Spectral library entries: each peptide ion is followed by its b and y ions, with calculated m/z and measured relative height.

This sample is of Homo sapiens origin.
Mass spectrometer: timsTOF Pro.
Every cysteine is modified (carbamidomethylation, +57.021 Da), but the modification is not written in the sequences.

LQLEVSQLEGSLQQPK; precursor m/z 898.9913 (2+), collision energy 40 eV
355.234 / 8 <b3>,
484.277 / 100 <b4>,
583.345 / 58 <b5>,
613.367 / 69 <y5>,
757.420 / 100 <y7>,
886.463 / 63 <y8>,
911.520 / 42 <b8>,
999.547 / 65 <y9>,
1097.584 / 19 <b10>,
1127.605 / 40 <y10>,
1214.638 / 38 <y11>,
1313.706 / 40 <y12>,
1442.749 / 54 <y13>

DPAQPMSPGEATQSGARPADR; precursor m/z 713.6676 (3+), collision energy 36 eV
284.124 / 80 <b3>,
412.183 / 100 <b4>,
415.217 / 17 <y8++>,
658.321 / 44 <y13++>,
706.847 / 57 <y14++>,
727.308 / 54 <b7>,
750.363 / 69 <y15++>,
815.884 / 67 <y16++>,
829.427 / 37 <y8>,
864.410 / 55 <y17++>,
925.429 / 35 <b19++>,
928.439 / 64 <y18++>,
963.958 / 66 <y19++>,
1012.484 / 65 <y20++>

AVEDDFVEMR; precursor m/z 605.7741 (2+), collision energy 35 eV
306.159 / 76 <y2>,
415.182 / 35 <b4>,
435.202 / 100 <y3>,
534.270 / 83 <y4>,
681.339 / 91 <y5>,
796.366 / 83 <y6>,
911.393 / 54 <y7>,
1040.435 / 70 <y8>

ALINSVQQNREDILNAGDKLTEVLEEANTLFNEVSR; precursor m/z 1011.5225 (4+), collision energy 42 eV
262.151 / 100 <y2>,
361.219 / 65 <y3>,
432.732 / 6 <y7++>,
490.262 / 53 <y4>,
499.287 / 39 <b5>,
604.305 / 54 <y5>,
726.414 / 36 <b7>,
751.373 / 35 <y6>,
864.457 / 33 <y7>,
965.505 / 51 <y8>,
1079.548 / 40 <y9>,
1147.609 / 57 <b21++>,
1150.585 / 35 <y10>,
1212.130 / 6 <b22++>,
1261.664 / 60 <b23++>,
1590.313 / 45 <b29++>